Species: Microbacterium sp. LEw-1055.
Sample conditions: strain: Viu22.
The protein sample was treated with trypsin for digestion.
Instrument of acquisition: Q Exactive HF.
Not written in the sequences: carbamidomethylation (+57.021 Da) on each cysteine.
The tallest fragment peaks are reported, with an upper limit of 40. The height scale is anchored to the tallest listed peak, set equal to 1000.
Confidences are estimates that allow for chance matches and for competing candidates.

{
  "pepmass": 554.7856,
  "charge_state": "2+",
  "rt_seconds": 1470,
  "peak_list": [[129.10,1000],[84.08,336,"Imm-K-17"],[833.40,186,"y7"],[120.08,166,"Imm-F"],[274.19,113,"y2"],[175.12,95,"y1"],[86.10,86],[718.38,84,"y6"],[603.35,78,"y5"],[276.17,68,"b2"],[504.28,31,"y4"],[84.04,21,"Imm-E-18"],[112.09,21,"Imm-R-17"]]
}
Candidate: FKDDVTEVR
Estimated probability: 99%
Calculated mass: 1107.5560 Da; Precursor error: +0.5 ppm; Intensity explained: 52%; Bond coverage: 6 of 8; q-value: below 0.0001